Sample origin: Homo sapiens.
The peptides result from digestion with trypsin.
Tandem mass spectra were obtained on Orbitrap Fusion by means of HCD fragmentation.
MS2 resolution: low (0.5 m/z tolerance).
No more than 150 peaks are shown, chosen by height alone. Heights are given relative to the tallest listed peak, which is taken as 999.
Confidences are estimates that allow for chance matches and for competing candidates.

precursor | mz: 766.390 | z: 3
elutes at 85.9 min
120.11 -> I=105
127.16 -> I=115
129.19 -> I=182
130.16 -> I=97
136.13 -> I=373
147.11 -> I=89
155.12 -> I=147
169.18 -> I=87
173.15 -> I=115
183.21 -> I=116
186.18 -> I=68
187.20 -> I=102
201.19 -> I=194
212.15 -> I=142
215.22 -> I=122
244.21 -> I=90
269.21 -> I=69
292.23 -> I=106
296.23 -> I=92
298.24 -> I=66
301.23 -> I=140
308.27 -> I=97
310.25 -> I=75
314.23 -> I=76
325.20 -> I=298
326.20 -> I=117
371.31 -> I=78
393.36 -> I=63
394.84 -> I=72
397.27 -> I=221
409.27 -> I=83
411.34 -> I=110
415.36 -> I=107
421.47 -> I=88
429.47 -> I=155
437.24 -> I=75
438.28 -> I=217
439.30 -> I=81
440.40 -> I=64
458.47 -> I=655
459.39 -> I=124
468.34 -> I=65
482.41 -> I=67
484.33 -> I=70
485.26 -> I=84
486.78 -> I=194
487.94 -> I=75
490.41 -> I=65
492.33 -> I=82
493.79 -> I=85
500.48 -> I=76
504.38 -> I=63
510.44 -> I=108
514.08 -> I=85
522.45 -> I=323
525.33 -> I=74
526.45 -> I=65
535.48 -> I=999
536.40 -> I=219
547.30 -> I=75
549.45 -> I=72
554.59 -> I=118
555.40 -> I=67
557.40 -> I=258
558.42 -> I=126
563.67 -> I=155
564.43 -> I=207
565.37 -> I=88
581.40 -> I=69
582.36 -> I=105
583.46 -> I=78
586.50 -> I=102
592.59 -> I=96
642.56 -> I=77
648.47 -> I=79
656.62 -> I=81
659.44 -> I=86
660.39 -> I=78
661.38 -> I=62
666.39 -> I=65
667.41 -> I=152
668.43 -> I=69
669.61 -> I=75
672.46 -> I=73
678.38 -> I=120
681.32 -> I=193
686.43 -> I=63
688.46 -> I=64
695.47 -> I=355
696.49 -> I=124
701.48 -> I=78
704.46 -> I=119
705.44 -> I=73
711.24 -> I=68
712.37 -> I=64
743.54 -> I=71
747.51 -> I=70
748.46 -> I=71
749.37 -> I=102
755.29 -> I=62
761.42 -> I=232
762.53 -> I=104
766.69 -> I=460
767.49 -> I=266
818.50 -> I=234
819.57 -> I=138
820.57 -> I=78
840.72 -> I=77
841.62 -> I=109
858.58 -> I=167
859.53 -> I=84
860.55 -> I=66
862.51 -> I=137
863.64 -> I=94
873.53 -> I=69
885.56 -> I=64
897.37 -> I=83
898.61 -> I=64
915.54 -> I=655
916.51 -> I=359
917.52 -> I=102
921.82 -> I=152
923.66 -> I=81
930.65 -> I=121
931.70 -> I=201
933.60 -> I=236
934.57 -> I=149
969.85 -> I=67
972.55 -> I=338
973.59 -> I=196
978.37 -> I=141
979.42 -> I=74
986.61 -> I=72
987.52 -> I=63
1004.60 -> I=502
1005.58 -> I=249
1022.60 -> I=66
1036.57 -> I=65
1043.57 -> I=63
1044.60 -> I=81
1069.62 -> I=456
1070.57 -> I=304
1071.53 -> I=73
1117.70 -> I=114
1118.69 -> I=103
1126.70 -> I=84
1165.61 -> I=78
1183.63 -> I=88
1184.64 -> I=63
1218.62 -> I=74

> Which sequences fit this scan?
NPIISGLYQGAGGPGPGGFGAQGPK (99%)

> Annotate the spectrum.
147.11,y1 +K
244.21,y2 +P
301.23,y3 +G
215.22,y4++ +Q
500.48,y5 +A
557.40,y6 +G
704.46,y7 +F
761.42,y8 +G
818.50,y9 +G
915.54,y10 +P
458.47,y10++
972.55,y11 +G
1069.62,y12 +P
535.48,y12++
1126.70,y13 +G
1183.63,y14 +G
592.59,y14++
656.62,y16++ +GA
930.65,y21++
212.15,b2 +NP
325.20,b3 +I
438.28,b4 +I
525.33,b5 +S
582.36,b6 +G
695.47,b7 +L
986.61,b9 +YQ
522.45,b10++ +G
586.50,b12++ +AG
129.19,y1-H2O
411.34,y4-H2O
686.43,y7-H2O
858.58,b8 or y19++
120.11,immonium F
136.13,immonium Y
439.30,b4 M+1
558.42,y6 M+1
696.49,b7 M+1
762.53,y8 M+1
819.57,y9 M+1
916.51,y10 M+1
973.59,y11 M+1
1070.57,y12 M+1
1184.64,y14 M+1

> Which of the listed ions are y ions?
y1, y2, y3, y4, y5, y6, y7, y8, y9, y10, y11, y12, y13, y14, y16 and y21.